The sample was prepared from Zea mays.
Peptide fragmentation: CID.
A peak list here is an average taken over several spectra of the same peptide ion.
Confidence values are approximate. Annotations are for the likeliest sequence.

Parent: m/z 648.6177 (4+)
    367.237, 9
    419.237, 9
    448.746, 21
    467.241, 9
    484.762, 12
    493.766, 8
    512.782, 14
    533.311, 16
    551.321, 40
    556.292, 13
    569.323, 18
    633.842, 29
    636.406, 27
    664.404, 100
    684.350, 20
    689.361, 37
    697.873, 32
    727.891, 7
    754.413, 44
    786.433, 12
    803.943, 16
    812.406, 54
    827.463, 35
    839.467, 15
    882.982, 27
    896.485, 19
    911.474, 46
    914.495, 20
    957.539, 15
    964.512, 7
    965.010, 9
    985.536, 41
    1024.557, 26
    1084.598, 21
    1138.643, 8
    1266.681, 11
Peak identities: 664.404 -> b6 | 812.406 -> y6 | 911.474 -> y7 | 754.413 -> y12++ | 985.536 -> b9 | 551.321 -> b5 | 689.361 -> y11-NH3++ | 827.463 -> b7 | 697.873 -> y11++ | 633.842 -> y10++ | 882.982 -> y15++ | 636.406 -> a6 | 1024.557 -> y8 | 1084.598 -> b10 | 448.746 -> b8-H2O++ | 684.350 -> y5 | 914.495 -> b8 | 896.485 -> b8-H2O | 569.323 -> y9++ | 533.311 -> b5-H2O | 803.943 -> y13++ | 957.539 -> a9 | 839.467 -> y14++ | 512.782 -> y8++ | 556.292 -> y4 | 1266.681 -> y10 | 367.237 -> b3 | 965.010 -> y16++ isotope | 419.237 -> y3 | 727.891 -> b13++ | 964.512 -> y16++
Hits:
1) RPIPSIYSAVLQELLVQQHLMR: very high, 99%
Share of listed intensity explained: 94%
Order not shown by the fragments: R1-I3, P4-S5, L20-R22